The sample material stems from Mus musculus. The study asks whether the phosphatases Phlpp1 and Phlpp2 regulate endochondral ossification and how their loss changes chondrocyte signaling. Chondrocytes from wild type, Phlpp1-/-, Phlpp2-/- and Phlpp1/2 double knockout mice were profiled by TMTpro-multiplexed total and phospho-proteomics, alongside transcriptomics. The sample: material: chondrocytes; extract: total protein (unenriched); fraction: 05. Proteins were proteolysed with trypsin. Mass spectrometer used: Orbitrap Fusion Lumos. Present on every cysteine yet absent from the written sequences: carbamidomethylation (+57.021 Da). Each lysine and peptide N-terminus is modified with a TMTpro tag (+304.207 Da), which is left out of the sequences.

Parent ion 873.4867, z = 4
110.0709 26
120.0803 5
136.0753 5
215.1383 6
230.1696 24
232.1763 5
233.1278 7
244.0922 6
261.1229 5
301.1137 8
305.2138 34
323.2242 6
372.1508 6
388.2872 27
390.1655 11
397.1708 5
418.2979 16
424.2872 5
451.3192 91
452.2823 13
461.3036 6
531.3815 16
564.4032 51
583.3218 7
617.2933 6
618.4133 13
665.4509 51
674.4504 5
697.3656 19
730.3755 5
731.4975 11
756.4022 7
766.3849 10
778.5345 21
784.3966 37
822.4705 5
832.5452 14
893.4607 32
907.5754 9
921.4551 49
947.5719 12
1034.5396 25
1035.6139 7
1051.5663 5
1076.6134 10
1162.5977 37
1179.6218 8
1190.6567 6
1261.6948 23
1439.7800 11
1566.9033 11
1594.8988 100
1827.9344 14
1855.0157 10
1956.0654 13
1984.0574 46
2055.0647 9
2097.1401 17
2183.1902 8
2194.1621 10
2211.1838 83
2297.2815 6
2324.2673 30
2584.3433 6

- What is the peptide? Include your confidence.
  FMNSHLQKPYEINLMEELTLK [0.99]

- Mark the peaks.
  451.3192  y1
564.4032  y2
665.4509  y3
778.5345  y4
907.5754  y5
452.2823  b1
583.3218  b2
697.3656  b3
784.3966  b4
921.4551  b5
1034.5396  b6
1162.5977  b7
1594.8988  b8
1855.0157  b10
1984.0574  b11
2097.1401  b12
2211.1838  b13
2324.2673  b14
2584.3433  b16
766.3849  b4-H2O
2194.1621  b13-NH3
424.2872  a1
756.4022  a4
893.4607  a5
1566.9033  a8
1956.0654  a11
2183.1902  a13
215.1383  internal LT
233.1278  internal PY-CO
261.1229  internal PY
390.1655  internal PYE
617.2933  internal PYEIN
674.4504  internal LQK
730.3755  internal PYEINL
822.4705  internal KPYE
110.0709  immonium H
120.0803  immonium F
136.0753  immonium Y
305.2138  cleaved tag

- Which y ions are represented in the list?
  y1, y2, y3, y4 and y5.

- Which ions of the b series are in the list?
  b1, b2, b3, b4, b5, b6, b7, b8, b10, b11, b12, b13, b14 and b16.

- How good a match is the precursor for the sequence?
  m/z calculated: 873.4869. Resulting error: -0.2 ppm.

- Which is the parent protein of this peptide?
  Probable ATP-dependent RNA helicase DDX6 (Ddx6, P54823), residues 287 to 307.